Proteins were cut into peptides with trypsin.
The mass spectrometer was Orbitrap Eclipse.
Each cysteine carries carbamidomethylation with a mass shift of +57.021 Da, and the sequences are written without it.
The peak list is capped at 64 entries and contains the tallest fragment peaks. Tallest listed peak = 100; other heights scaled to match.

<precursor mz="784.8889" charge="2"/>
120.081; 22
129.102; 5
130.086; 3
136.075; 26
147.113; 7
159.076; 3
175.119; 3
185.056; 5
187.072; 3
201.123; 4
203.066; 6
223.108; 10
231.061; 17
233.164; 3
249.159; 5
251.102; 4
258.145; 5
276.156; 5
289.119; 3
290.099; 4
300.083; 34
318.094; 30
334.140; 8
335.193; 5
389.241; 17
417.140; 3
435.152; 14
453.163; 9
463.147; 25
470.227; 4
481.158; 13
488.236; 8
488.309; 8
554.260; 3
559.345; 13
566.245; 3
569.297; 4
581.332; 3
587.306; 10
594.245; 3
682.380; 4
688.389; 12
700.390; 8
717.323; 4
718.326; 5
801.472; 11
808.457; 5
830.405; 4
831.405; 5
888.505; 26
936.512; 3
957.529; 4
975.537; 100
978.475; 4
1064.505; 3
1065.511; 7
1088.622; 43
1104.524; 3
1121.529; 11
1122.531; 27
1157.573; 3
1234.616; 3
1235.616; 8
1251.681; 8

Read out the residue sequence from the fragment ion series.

At charge 2+, a precursor m/z of 784.8889 gives a neutral mass of 1567.763 Da.

y-ion series, C-terminus onward, starting at 19.018 (water plus a proton):
y1 147.113: +128.095 = K
y2 276.156: +129.043 = E
y3 389.241: +113.085 = L/I
y4 488.309: +99.068 = V
y5 559.345: +71.036 = A
y6 688.389: +129.044 = E
y7 801.472: +113.083 = L/I
y8 888.505: +87.033 = S
y9 975.537: +87.032 = S
y10 1088.622: +113.085 = L/I
y11 1251.681: +163.059 = Y
Gap between the last y ion and the whole peptide (MH+): 317.09 = a gap (residues unknown)

Start at 1.007 (a proton) and follow the b series from the N-terminus:
b2 231.061: +230.054 = possibly D + D
b3 318.094: +87.033 = S
b4 481.158: +163.064 = Y
b5 594.245: +113.087 = L/I

Together the steps give <230.054>SYLSSLEAVLEK, with each open stretch written as its mass. I and L are not distinguished.

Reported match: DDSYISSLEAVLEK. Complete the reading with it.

230.054 Da is DD, whose residues add up to 230.054.
Peptide mass: 1567.762 Da (calculated).

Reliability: near certain, 99%
Marked peaks: 129.102 y1-H2O+, 130.086 y1-NH3+, 136.075 Y immonium, 147.113 y1+, 201.123 IS internal, 203.066 a2+, 223.108 SY-CO internal, 231.061 b2+, 251.102 SY internal, 258.145 y2-H2O+, 276.156 y2+, 290.099 a3+, 300.083 b3-H2O+, 318.094 b3+, 389.241 y3+, 453.163 a4+, 463.147 b4-H2O+, 481.158 b4+, 488.309 y4+, 559.345 y5+, 566.245 a5+, 594.245 b5+, 688.389 y6+, 801.472 y7+, 888.505 y8+, 957.529 y9-H2O+, 975.537 y9+, 1088.622 y10+, 1251.681 y11+
Looks chimeric with: DAFLGSFLYEYSR, 2+, precursor 784.38. Ions: 175.119 y1+, 187.072 b2+, 334.140 b3+, 554.260 y4+, 717.323 y5+, 830.405 y6+, 1064.505 y8+, 1121.529 y9+, 1234.616 y10+